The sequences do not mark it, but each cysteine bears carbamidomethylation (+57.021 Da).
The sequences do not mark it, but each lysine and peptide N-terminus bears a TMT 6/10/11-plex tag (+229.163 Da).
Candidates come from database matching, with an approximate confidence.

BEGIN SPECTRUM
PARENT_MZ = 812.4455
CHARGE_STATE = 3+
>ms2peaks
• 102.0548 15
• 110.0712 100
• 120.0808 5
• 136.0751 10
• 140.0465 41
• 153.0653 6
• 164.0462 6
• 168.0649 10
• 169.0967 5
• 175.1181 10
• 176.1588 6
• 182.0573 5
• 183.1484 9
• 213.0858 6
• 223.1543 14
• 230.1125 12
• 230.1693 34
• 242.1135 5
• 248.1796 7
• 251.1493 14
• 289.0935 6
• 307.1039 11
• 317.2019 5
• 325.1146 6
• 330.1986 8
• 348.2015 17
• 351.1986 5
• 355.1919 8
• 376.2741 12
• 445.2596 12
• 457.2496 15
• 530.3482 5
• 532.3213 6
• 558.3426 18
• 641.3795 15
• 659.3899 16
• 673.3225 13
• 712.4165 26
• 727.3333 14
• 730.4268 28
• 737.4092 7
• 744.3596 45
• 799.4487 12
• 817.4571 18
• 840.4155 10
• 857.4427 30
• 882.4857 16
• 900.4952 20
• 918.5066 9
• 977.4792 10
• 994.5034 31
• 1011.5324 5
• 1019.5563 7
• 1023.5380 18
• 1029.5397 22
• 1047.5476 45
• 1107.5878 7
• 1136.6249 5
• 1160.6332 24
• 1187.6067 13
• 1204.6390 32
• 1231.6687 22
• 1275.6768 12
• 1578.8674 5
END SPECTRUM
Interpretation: SQITASTEIAPLHIASEARPN 0.90
Formula: C102[13C]4H176N29[15N]O35
Theoretical neutral mass: 2434.3019 Da
Precursor error: +5.2 ppm
Intensity explained: 77%
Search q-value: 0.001
Organism: Nematostella vectensis
Peptide ends: one end was not made by the enzyme
Residues whose order the peaks leave open: S16-E17, A18-R19, P20-N21
Matched peaks: immonium E = 102.0548; immonium H = 110.0712; int. AP = 169.0967; y2-NH3 = 213.0858; int. LH-CO = 223.1543; y2 = 230.1125; tag ion = 230.1693; int. LH = 251.1493; b1 = 317.2019; int. PLH = 348.2015; b2 = 445.2596; y4 = 457.2496; a3 = 530.3482; int. PLHIA = 532.3213; b3 = 558.3426; b4-H2O = 641.3795; b4 = 659.3899; y6 = 673.3225; b5-H2O = 712.4165; y7-NH3 = 727.3333; b5 = 730.4268; y7 = 744.3596; b6-H2O = 799.4487; b6 = 817.4571; y8-NH3 = 840.4155; y8 = 857.4427; b7-H2O = 900.4952; b7 = 918.5066; y9-NH3 = 977.4792; y9 = 994.5034; a8 = 1019.5563; b8-H2O = 1029.5397; b8 = 1047.5476; y10 = 1107.5878; b9 = 1160.6332; y11-NH3 = 1187.6067; y11 = 1204.6390; b10 = 1231.6687; y12 = 1275.6768; b13 = 1578.8674

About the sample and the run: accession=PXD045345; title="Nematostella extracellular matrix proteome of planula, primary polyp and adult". The sample was sourced from Nematostella vectensis. Sample conditions: material: decellularized mesoglea (extracellular matrix). Digested with trypsin. Which instrument? Q Exactive.